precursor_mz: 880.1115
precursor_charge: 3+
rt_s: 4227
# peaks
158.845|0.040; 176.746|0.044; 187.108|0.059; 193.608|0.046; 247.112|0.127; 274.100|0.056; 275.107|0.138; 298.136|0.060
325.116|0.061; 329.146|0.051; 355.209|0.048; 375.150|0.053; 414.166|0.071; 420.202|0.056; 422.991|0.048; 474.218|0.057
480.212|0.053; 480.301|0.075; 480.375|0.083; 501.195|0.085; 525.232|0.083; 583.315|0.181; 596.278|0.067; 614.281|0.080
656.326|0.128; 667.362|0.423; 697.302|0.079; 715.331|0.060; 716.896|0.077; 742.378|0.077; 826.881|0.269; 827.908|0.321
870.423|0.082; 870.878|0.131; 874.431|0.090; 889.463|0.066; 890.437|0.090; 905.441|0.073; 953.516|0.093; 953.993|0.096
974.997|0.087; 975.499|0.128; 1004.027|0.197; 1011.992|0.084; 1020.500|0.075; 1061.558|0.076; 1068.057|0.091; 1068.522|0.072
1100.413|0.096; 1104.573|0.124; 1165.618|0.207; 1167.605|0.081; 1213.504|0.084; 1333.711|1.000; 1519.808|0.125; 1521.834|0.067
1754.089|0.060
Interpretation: GDTSASITGDTLSVPAPVVQHEESIK
Certainty: 90%
Monoisotopic mass: 2637.3134 Da
Matched intensity: 46%
Backbone bonds with an ion: 9 of 25
Precursor neutral mass: 2637.313 Da
Stretches of unproven order: G1-T3, S4-I7, G9-L12, P15-A16, P17-V19, H21-K26
Peak labels:
  742.38 y6
  870.42 y7
  1165.62 y10
  583.32 y10++
  1333.71 y12
  667.36 y12++
  716.90 y13++
  1519.81 y14
  953.52 y18++
  1004.03 y19++
  274.10 b3
  414.17 b5-H2O
  501.20 b6-H2O
  614.28 b7-H2O
  715.33 b8-H2O
  874.43 precursor-NH3+++
  187.11 internal SV
  375.15 internal DTSA

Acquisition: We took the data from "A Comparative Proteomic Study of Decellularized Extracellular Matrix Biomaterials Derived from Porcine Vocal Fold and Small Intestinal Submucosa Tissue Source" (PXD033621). The sample was sourced from Sus scrofa. The study compares the proteomes of decellularized extracellular matrix (dECM) biomaterials from two porcine tissue sources. Native vocal fold tissue, vocal fold dECM, and a commercial small intestinal submucosa dECM were each analysed in six runs. The sample: material: vocal fold; treatment: native (not decellularized). The sample was digested using trypsin. Instrument for these spectra: Orbitrap Fusion.